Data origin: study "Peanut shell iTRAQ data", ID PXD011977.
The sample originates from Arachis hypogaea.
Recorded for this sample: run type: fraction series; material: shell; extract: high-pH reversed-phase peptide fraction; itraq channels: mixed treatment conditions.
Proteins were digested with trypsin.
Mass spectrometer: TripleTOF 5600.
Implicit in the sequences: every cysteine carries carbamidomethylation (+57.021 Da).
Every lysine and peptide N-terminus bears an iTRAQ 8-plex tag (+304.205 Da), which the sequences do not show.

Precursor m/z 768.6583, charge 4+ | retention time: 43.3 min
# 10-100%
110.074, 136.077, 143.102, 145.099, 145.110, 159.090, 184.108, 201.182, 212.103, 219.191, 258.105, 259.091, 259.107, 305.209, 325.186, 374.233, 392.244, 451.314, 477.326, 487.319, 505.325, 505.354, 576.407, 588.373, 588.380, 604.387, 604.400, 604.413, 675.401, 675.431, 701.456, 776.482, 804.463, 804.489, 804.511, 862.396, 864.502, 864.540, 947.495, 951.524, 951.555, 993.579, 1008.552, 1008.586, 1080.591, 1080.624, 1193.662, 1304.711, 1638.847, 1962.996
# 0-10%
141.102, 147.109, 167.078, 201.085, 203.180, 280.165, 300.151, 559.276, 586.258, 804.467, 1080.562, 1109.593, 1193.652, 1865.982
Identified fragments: 451.314 is y_1+, 505.325 is b_2+, 392.244 is b_1+, 675.431 is b_4+, 487.319 is b_2-H2O+, 305.209 is cleaved tag, 110.074 is Imm-H, 136.077 is Imm-Y, 1008.552 is b_7+, 951.555 is b_6+, 325.186 is PNI internal, 1080.591 is y_6+, 477.326 is a_2+, 1638.847 is y_11+, 701.456 is y_3+, 1304.711 is y_8-NH3+, 1962.996 is y_14+, 604.400 is b_3+, 864.540 is y_4+, 1193.662 is y_7+, 576.407 is a_3+, 588.380 is y_2+, 993.579 is y_5+, 1865.982 is y_13+, 1109.593 is b_8+, 300.151 is VAE internal, 804.467 is b_5+
Peptide call: SIVAEFGTPNISTEQLSEYIHK
Confidence: confident, 99%
Molecular formula: C124[13C]14H219N33[15N]2O43
Theoretical neutral mass: 3070.6436 Da
Share of listed intensity explained: 43%
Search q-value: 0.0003
Residues whose order the peaks leave open: N10-I11, S12-Q15